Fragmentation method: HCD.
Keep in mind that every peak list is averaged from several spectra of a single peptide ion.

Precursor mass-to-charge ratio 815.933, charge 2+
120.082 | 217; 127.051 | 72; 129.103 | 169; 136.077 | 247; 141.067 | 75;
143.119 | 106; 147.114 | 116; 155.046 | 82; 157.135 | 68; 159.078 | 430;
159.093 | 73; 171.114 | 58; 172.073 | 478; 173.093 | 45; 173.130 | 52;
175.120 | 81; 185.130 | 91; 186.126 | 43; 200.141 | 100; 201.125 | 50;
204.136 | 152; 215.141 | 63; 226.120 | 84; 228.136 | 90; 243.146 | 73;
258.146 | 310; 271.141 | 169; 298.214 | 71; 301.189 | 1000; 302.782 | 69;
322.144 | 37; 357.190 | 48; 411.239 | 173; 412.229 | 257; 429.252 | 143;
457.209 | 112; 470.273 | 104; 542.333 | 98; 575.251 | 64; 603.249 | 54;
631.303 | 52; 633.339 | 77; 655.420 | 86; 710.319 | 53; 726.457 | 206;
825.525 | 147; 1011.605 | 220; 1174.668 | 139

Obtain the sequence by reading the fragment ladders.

The precursor ion (m/z 815.933, charge 2+) has a neutral mass of 1629.851 Da.

Series: y; read from: C-terminus; start: water plus a proton (19.018):
y1 147.114: +128.096 = K
y2 204.136: +57.022 = G
y3 301.189: +97.053 = P
y4 429.252: +128.063 = Q
y5 542.333: +113.081 = L/I
y6 655.420: +113.087 = L/I
y7 726.457: +71.037 = A
y8 825.525: +99.068 = V
y9 1011.605: +186.080 = W
y10 1174.668: +163.063 = Y
From: last y ion; to: whole peptide (MH+); difference: 456.19 = a gap, left open

Start at 1.007 (a proton) and follow the b series from the N-terminus:
b2 172.073: +171.066 = perhaps G + N (order unknown)
b3 271.141: +99.068 = V
b ion 457.209: +186.068 = perhaps W, or A + D, or E + G (order unknown)

These steps get as far as [171.066]V[186.068]YWVALLQPGK, leaving the gaps open. L = Leu or Ile.

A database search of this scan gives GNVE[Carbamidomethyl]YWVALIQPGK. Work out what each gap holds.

- GN: calculated 171.064, observed 171.066
- E[Carbamidomethyl]: calculated 186.064, observed 186.068
Its calculated mass is 1629.851 Da, and the precursor gives 1629.851.

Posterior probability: 0.99
Fragment annotation: y1-H2O at 129.103 | imm(Y) at 136.077 | int VA-CO at 143.119 | y1 at 147.114 | b2-NH3 at 155.046 | int AL-CO at 157.135 | imm(W) at 159.093 | int VA at 171.114 | b2 at 172.073 | int AL at 185.130 | y2-H2O at 186.126 | y2 at 204.136 | int QP at 226.120 | a3 at 243.146 | b3 at 271.141 | int ALI at 298.214 | y3 at 301.189 | int WVA at 357.190 | y4-H2O at 411.239 | y4 at 429.252 | b4 at 457.209 | int WVAL at 470.273 | y5 at 542.333 | b5-NH3 at 603.249 | y6 at 655.420 | y7 at 726.457 | y8 at 825.525 | y9 at 1011.605 | y10 at 1174.668